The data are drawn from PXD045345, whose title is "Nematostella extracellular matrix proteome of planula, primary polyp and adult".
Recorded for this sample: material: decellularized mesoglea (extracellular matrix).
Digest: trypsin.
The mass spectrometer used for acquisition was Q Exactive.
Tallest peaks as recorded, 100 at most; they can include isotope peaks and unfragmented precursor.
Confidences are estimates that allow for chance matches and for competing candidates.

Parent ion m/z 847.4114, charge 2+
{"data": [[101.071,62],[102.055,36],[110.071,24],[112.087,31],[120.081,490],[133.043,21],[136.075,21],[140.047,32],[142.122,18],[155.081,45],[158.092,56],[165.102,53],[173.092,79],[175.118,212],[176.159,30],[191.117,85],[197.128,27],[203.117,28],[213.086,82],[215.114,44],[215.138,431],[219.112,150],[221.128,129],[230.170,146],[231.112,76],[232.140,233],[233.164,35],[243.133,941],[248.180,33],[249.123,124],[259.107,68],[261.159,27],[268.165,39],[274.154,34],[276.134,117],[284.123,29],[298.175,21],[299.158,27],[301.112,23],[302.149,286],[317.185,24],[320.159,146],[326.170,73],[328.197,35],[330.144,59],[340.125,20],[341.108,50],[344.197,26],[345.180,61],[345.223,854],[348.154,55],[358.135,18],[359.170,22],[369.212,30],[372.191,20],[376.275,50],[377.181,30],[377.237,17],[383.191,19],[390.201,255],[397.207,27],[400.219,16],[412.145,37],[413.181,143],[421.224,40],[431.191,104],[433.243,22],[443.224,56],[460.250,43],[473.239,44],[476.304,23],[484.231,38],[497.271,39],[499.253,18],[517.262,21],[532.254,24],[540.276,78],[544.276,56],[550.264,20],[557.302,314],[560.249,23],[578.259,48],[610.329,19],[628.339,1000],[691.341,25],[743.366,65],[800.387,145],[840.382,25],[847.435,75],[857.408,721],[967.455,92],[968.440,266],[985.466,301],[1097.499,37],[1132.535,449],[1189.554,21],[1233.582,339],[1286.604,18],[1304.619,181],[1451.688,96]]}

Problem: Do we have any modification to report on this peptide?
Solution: No, none.

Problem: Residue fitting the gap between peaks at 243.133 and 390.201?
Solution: The gap amounts to 147.068; the matching residue is phenylalanine (F) at residue mass 147.068.

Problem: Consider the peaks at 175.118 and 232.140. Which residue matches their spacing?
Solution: They sit 57.022 apart, and that matches glycine (G) (residue mass 57.021).

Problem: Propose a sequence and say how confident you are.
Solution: IEFATFQGGDAPDIGR
Certainty: 99%

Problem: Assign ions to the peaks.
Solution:
immonium Q: 101.07
immonium E: 102.06
immonium R-NH3: 112.09
immonium F: 120.08
AT-H2O internal: 155.08
y1-NH3: 158.09
AT internal: 173.09
y1: 175.12
FA-CO internal: 191.12
PD internal: 213.09
y2-NH3: 215.11
a2: 215.14
FA internal: 219.11
TF-CO internal: 221.13
TF-H2O internal: 231.11
y2: 232.14
b2: 243.13
TF internal: 249.12
FQ internal: 276.13
DAP internal: 284.12
GGDA internal: 301.11
FAT-H2O internal: 302.15
FAT internal: 320.16
PDI internal: 326.17
y3-NH3: 328.20
EFA-H2O internal: 330.14
y3: 345.22
EFA internal: 348.15
QGGD internal: 358.14
TFQ-H2O internal: 359.17
b3-H2O: 372.19
TFQ internal: 377.18
PDIG internal: 383.19
b3: 390.20
APDI internal: 397.21
b4-H2O: 443.22
y4: 460.25
y10-H2O(2+): 484.23
y5-NH3: 540.28
b5-H2O: 544.28
y5: 557.30
y6-H2O: 610.33
y6: 628.34
b6-H2O: 691.34
y7: 743.37
y8: 800.39
y9-NH3: 840.38
y9: 857.41
y10-H2O: 967.46
y10-NH3: 968.44
y10: 985.47
y11: 1132.54
y12: 1233.58
y13-H2O: 1286.60
y13: 1304.62
y14: 1451.69

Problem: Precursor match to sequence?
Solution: Compared with the calculated m/z (847.4127), the error amounts to -1.5 ppm.

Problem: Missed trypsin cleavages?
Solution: No site was missed.

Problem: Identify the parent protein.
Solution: VWFA domain-containing protein (NEMVEDRAFT_v1g226014, A8DWJ1), residues 117 to 132.